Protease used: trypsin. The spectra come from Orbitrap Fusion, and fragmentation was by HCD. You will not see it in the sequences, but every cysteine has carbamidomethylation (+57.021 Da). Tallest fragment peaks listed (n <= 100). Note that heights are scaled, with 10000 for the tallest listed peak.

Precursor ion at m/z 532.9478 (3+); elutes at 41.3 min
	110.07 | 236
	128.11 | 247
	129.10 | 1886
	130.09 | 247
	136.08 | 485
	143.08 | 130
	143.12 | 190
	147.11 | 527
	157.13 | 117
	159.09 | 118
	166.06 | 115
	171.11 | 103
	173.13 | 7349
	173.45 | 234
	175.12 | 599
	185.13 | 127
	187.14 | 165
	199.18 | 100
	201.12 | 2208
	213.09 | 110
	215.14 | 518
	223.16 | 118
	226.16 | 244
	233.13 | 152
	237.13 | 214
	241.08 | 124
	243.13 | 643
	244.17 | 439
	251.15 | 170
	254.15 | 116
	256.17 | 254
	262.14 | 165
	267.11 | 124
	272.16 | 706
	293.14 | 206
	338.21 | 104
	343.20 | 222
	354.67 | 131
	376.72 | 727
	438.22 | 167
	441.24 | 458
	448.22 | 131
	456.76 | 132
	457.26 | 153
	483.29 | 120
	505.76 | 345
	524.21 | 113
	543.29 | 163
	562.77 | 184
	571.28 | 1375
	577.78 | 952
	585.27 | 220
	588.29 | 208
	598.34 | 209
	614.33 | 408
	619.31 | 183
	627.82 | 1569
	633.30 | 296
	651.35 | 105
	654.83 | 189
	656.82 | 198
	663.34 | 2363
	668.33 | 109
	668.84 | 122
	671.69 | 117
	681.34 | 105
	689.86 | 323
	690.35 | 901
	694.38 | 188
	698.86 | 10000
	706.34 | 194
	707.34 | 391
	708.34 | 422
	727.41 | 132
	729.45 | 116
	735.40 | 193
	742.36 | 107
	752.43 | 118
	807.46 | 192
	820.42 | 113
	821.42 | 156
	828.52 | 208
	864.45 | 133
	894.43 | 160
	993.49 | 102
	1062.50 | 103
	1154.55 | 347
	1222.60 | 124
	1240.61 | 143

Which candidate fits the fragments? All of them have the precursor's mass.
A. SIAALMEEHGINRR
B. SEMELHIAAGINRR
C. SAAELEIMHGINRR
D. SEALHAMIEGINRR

The peptide is SIAALMEEHGINRR (A). Matches among the b and y ions: 12 for A, 1 for B, 3 for C and 1 for D.

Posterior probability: 99%
Peak annotations: 110.07 (immonium H), 143.08 (AA internal), 143.12 (GI-CO internal), 157.13 (IA-CO internal), 171.11 (GI internal), 173.13 (a2), 175.12 (y1), 185.13 (IA internal), 201.12 (b2), 244.17 (a3), 254.15 (b3-H2O), 256.17 (IAA internal), 267.11 (EH internal), 272.16 (b3), 343.20 (b4), 376.72 (y6++), 441.24 (y7++), 505.76 (y8++), 562.77 (y9-NH3++), 571.28 (y9++), 598.34 (y5-NH3), 619.31 (y10-NH3++), 627.82 (y10++), 654.83 (y11-NH3++), 663.34 (y11++), 689.86 (y12-H2O++), 690.35 (y12-NH3++), 698.86 (y12++), 735.40 (y6-NH3), 752.43 (y6), 864.45 (y7-NH3), 993.49 (y8-NH3)